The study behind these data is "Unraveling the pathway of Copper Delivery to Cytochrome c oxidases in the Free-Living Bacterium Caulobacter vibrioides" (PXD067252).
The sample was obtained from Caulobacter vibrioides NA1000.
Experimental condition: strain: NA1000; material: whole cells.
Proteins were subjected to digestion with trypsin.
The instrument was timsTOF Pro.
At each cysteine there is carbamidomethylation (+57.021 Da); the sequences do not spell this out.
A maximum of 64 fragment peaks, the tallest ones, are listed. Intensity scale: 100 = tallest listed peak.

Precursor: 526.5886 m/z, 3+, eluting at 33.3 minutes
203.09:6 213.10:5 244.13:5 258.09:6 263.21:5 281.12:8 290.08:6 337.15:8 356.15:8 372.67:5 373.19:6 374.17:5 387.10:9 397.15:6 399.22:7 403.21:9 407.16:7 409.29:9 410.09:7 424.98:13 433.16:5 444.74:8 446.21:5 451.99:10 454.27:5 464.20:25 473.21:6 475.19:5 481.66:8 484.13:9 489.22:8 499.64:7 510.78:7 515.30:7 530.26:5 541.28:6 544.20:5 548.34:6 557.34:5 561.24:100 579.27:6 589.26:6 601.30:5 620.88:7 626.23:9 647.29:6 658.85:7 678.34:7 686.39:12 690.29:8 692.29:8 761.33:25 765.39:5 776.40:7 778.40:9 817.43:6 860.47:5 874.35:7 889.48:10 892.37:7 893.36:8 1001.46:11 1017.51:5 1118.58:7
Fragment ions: 464.20 -> y3 | 561.24 -> y4 | 281.12 -> y4²⁺ | 690.29 -> y5 | 761.33 -> y6 | 892.37 -> y7 | 686.39 -> b6 | 817.43 -> b7 | 444.74 -> b8²⁺ | 1017.51 -> b9 | 874.35 -> y7-H2O | 473.21 -> y8-H2O²⁺
Proposed sequence: LKLEMAMAEPCER (confidence 90%)
PTMs: only the fixed ones; Matched intensity: 38%; Backbone bonds with an ion: 5 of 12; Protein match: histidine kinase (CCNA_03027, A0A0H3CDR0)